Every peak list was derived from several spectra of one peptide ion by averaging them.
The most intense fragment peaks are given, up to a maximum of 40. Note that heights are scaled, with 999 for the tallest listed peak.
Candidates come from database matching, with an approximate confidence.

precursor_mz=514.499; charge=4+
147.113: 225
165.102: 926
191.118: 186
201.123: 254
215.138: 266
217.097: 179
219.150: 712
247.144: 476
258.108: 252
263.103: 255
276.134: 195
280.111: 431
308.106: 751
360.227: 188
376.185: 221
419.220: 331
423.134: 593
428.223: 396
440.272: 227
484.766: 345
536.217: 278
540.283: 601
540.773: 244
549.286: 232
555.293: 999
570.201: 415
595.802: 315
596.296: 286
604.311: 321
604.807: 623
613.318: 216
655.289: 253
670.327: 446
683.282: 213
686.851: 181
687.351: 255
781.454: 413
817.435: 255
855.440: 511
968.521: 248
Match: FC(+57.02)FDLFQEIGKDDRHK
Match confidence: 0.99
Modifications: carbamidomethylation on C2
Theoretical neutral mass: 2053.9680 Da
Bonds covered: 11 of 15
Protein match: Serpin B12 (SERPINB12, Q96P63)
Organism: Homo sapiens
Residues whose order the peaks leave open: F1-C2, F3-D4, G10-K11, R14-H15
What each peak is:
147.113,y1 +K
440.272,y3 +RH
555.293,y4 +D
670.327,y5 +D
855.440,y7 +GK
428.223,y7^2
968.521,y8 +I
484.766,y8^2
549.286,y9^2 +E
613.318,y10^2 +Q
686.851,y11^2 +F
308.106,b2 +FC(+57.02)
570.201,b4 +FD
683.282,b5 +L
419.220,y7-H2O^2
540.283,y9-H2O^2
540.773,y9-NH3^2
604.311,y10-H2O^2
604.807,y10-NH3^2
280.111,a2
655.289,a5
258.108,int. QE
263.103,int. FD
276.134,int. FQ
376.185,int. FDL
423.134,int. C(+57.02)FD
536.217,int. C(+57.02)FDL
687.351,y11^2 iso1

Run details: Sample species: Homo sapiens. Fragmentation was done with HCD.